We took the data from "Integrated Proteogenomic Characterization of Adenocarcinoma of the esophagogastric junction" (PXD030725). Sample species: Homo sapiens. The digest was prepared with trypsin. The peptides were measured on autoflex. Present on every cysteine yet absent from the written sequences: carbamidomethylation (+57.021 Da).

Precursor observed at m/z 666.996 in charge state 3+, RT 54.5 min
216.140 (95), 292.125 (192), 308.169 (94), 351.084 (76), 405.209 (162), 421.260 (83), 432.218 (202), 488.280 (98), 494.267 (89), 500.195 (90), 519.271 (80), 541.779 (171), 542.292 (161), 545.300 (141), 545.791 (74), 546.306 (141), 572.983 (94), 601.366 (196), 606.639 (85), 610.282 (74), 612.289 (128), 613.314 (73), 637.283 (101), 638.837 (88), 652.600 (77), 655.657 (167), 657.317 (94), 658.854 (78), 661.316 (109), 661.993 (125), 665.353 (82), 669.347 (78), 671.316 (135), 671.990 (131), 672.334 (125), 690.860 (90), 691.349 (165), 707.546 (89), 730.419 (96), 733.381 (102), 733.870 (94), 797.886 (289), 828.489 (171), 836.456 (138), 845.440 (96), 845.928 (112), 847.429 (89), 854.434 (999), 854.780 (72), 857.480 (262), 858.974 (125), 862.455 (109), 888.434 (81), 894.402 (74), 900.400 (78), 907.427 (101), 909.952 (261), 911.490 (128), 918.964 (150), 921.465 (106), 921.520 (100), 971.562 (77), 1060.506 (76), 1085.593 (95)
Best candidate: YQLEQDHDLQAILQER
Confidence in the match: almost certain
Modified residues: none
Chemical formula: C86H135N25O30
Explained intensity: 38%
From protein: ATP-dependent RNA helicase A (DHX9, Q08211)
Location: 370-385
Observed mass: 1997.966 Da
Stretches of unproven order: Y1-Q2, D6-H7, D8-L9, Q10-A11, Q14-R16
Ion assignments: b2 (292.125) | b3 (405.209) | y3 (432.218) | y4 (545.300) | parent-NH3+++ (661.316) | y11++ (669.347) | b11++ (671.316) | y12++ (733.381) | y13++ (797.886) | y14-H2O++ (845.440) | y14-NH3++ (845.928) | y14++ (854.434) | y7 (857.480) | y15-NH3++ (909.952) | y9 (1085.593)